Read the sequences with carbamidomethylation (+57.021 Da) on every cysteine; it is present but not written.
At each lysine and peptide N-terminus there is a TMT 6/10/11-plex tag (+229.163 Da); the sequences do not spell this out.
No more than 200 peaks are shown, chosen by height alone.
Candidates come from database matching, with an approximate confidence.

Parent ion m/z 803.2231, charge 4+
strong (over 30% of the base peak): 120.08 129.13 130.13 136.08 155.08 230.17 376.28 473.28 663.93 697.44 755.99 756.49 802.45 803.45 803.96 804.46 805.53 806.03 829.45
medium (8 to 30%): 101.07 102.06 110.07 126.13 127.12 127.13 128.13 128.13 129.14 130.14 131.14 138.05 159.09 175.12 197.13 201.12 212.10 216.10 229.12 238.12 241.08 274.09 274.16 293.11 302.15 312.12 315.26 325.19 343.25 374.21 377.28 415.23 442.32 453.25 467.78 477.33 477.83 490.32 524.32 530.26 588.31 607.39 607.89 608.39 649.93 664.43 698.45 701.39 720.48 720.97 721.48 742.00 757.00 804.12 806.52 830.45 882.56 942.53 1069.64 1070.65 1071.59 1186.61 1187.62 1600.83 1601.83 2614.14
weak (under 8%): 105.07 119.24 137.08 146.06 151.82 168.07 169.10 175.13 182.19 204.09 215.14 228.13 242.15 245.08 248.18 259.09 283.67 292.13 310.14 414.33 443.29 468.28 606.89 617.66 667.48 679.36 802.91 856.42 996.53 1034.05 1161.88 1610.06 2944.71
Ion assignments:
y1	175.12
y3	374.21
y4	473.28
y5	588.31
y6	701.39
y7	829.45
y7(2+)	415.23
y8	942.53
y9	1071.59
y10	1186.61
y14	1600.83
b1	343.25
b2	442.32
b5(2+)	477.33
b7(2+)	607.39
b8(2+)	663.93
b9(2+)	720.48
b10(2+)	755.99
b11	1610.06
b11(2+)	805.53
b13(2+)	882.56
a1	315.26
a2	414.33
int. PG	155.08
int. VP	197.13
int. LD-CO	201.12
int. LD	229.12
int. IQ	242.15
int. DE	245.08
int. PGF	302.15
int. AVPG	325.19
int. PGFLD	530.26
imm(Q)	101.07
imm(E)	102.06
imm(F)	120.08
imm(Y)	136.08
cleaved tag	230.17
reporter	126.13
reporter	127.12
reporter	127.13
reporter	128.13
reporter	128.13
reporter	129.13
reporter	129.14
reporter	130.13
reporter	130.14
reporter	131.14
imm(Y) M+1	137.08
b5(2+) M+1	477.83
b7(2+) M+1	607.89
b7(2+) M+2	608.39
b8(2+) M+1	664.43
b10(2+) M+1	756.49
b10(2+) M+2	757.00
b11(2+) M+1	806.03
y7 M+1	830.45
y10 M+1	1187.62
y14 M+1	1601.83
Best match: IVPGKPYILAVPGFLDEIQLDVQAR (confidence 0.99)
Modified residues: only the fixed ones | Precursor mass error: +0.1 ppm | Share of listed intensity explained: 61% | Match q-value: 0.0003 | Observed mass: 3208.863 Da

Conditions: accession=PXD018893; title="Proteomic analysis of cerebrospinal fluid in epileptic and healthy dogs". Organism(s): Canis lupus familiaris. Sample conditions: material: cerebrospinal fluid. Proteins were proteolysed with trypsin. Analysis was carried out on Q Exactive Plus.